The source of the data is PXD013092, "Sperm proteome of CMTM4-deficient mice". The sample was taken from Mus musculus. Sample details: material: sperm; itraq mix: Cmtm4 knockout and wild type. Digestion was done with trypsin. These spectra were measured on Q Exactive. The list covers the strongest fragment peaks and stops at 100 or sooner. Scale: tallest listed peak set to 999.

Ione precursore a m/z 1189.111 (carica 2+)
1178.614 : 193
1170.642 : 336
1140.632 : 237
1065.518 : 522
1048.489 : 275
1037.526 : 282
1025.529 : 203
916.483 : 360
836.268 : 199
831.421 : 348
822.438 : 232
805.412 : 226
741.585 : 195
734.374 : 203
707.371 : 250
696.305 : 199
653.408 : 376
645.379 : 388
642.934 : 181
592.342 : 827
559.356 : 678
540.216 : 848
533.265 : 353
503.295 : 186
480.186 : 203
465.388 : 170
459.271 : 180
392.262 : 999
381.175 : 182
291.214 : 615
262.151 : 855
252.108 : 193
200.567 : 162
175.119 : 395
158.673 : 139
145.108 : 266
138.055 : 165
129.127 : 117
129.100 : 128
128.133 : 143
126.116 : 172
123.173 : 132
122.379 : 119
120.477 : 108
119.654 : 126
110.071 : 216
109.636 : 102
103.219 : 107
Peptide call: (+144.10)-RTWYANEIHNLQDAETK(+144.10) (confidence 90%)
Monoisotopic mass: 2376.2066 Da
Intensity explained: 38%
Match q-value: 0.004
Observed mass: 2376.207 Da
Peak labels: 291.21 y(1), 392.26 y(2), 592.34 y(4), 707.37 y(5), 822.44 b(5), 1065.52 b(7), 1178.61 b(8), 503.30 y(3)-H2O, 734.37 b(4)-NH3, 805.41 b(5)-NH3, 1048.49 b(7)-NH3, 1037.53 a(7), 110.07 imm. H, 145.11 whole tag